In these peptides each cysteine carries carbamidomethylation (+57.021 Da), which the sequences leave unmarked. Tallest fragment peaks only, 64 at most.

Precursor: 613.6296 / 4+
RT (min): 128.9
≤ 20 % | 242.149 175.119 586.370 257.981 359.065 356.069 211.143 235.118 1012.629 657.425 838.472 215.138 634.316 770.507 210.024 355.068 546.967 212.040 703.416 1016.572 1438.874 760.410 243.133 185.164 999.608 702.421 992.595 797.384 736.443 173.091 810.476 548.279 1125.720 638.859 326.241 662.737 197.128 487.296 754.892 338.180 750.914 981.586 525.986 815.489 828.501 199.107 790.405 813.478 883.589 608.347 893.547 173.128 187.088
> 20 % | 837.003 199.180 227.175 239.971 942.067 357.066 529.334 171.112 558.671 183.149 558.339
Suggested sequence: LIVAATPIPHAEILELIKPTLAK
Assignment confidence: 50%
Other contenders: LLVAATPIPHAEILELIKPTLAK (50%)
The I/L forms fit the peaks equally well.
Precursor neutral mass: 2450.489 Da
Interpreted peaks (first sequence): 171.112 -> VA internal, 173.091 -> AT internal, 183.149 -> PI-CO internal, 197.128 -> TL-H2O internal, 199.107 -> TP internal, 199.180 -> a(2), 211.143 -> PI internal, 215.138 -> TL internal, 227.175 -> b(2), 235.118 -> PH internal, 242.149 -> VAA internal, 243.133 -> EI internal, 326.241 -> b(3), 525.986 -> y(14)³⁺, 529.334 -> y(5), 548.279 -> PHAEI internal, 558.339 -> y(15)³⁺, 558.671 -> y(15)³⁺ isotope, 657.425 -> y(6), 770.507 -> y(7), 828.501 -> y(15)-NH3²⁺, 837.003 -> y(15)²⁺, 883.589 -> y(8), 893.547 -> y(16)²⁺, 942.067 -> y(17)²⁺, 992.595 -> y(18)²⁺, 1012.629 -> y(9), 1125.720 -> y(10), 1438.874 -> y(13)

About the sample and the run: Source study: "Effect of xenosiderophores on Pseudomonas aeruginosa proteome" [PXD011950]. The sample was taken from Pseudomonas aeruginosa PAO1. Sample details: strain: PAO1; material: cell lysate; medium: iron-starvation medium. Proteolysis was carried out with trypsin. Instrument: Q Exactive.